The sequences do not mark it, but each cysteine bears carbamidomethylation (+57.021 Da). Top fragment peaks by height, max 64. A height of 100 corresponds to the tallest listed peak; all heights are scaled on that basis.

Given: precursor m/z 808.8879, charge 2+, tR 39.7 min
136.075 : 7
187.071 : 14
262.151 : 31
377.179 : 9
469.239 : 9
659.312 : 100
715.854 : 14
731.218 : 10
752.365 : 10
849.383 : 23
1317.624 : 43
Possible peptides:
* DALPEK(+114.04)ACQLDSR - probable
Modified residues: a diglycine remnant of ubiquitin on K6; Monoisotopic mass: 1615.7624 Da; Precursor error: -0.7 ppm; Share of listed intensity explained: 90%; Bond coverage: 5 of 12; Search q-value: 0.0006; From protein: F-box only protein 3 (Fbxo3, Q9DC63); Protein's organism: Mus musculus
Peak annotations:
136.075 : 7 <n/a>
187.071 : 14 <b(2)>
262.151 : 31 <y(2)>
377.179 : 9 <y(3)>
469.239 : 9 <int PEK(+114.04)>
659.312 : 100 <y(10)^2>
715.854 : 14 <y(11)^2>
731.218 : 10 <n/a>
752.365 : 10 <n/a>
849.383 : 23 <y(7)>
1317.624 : 43 <y(10)>

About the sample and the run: The sample originates from Mus musculus. Sample details: material: macrophages; treatment: interleukin-4; extract: K-ε-GG ubiquitin remnant peptide enrichment. Peptides were generated by digestion with trypsin. These are HCD spectra acquired on Q Exactive.